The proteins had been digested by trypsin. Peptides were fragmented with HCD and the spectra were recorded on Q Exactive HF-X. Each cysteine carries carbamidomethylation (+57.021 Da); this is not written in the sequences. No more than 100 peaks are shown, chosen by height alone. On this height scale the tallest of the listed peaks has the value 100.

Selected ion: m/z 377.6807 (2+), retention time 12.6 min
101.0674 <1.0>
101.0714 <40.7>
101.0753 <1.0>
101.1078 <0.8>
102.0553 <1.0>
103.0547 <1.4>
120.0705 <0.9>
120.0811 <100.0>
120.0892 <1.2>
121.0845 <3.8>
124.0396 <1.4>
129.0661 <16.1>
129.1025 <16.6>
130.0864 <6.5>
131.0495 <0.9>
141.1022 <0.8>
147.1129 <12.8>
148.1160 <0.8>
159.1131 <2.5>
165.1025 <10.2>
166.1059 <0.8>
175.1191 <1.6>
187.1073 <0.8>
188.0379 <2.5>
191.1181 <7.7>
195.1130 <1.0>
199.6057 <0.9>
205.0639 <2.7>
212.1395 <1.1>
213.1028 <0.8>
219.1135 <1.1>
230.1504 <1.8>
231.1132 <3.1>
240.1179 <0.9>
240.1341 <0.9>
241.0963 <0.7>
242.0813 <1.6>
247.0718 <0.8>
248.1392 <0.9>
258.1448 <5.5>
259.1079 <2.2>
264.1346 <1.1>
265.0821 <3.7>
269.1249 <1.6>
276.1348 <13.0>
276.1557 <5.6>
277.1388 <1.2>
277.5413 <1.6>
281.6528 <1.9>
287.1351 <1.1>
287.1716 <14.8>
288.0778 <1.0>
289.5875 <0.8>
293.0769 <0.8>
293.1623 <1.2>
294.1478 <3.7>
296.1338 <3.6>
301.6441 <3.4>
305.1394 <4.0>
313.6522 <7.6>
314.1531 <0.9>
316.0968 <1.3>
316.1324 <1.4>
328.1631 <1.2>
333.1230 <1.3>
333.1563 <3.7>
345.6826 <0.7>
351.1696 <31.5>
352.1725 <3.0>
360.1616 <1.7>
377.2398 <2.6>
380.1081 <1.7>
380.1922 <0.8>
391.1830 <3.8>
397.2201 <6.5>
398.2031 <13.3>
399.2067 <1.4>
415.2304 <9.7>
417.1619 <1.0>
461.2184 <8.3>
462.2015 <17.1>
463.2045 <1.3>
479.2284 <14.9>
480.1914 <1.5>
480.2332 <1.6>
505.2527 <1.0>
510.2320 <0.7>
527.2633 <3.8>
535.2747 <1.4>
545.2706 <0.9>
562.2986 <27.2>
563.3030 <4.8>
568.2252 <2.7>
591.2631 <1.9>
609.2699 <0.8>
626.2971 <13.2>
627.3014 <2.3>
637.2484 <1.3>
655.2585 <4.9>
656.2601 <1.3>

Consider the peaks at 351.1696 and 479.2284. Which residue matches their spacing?
gap=128.0588; residue=glutamine (Q); residue mass=128.0586

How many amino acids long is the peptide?
Number of residues: 7.

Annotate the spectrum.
[(147.1129, "y1"), (294.1478, "y2"), (351.1696, "y3"), (479.2284, "y4"), (240.1179, "y4++"), (626.2971, "y5"), (313.6522, "y5++"), (129.0661, "b2"), (276.1348, "b3"), (461.2184, "b5"), (129.1025, "y1-H2O"), (130.0864, "y1-NH3"), (230.1504, "y2-CH4SO"), (287.1716, "y3-CH4SO"), (415.2304, "y4-CH4SO"), (462.2015, "y4-NH3"), (562.2986, "y5-CH4SO"), (609.2699, "y5-NH3"), (281.6528, "y5-CH4SO++"), (305.1394, "y5-NH3++"), (101.0714, "a2"), (248.1392, "a3"), (345.6826, "precursor-CH4SO++"), (191.1181, "internal AF-CO"), (205.0639, "internal GM[Oxidation]"), (219.1135, "internal AF"), (333.1230, "internal QGM[Oxidation]"), (333.1563, "internal FQG"), (480.1914, "internal FQGM[Oxidation]"), (101.1078, "K immonium"), (120.0811, "F immonium"), (121.0845, "F immonium isotope"), (148.1160, "y1 isotope"), (277.1388, "b3 isotope"), (314.1531, "y5++ isotope"), (352.1725, "y3 isotope"), (463.2045, "y4-NH3 isotope"), (480.2332, "y4 isotope"), (563.3030, "y5-CH4SO isotope"), (627.3014, "y5 isotope")]

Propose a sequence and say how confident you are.
GAFQGM[Oxidation]K
Confidence: very high
Alternatives: none close

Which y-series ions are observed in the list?
y1, y2, y3, y4 and y5.

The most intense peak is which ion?
The ion at m/z 120.0811 is F immonium, corresponding to the immonium ion of phenylalanine.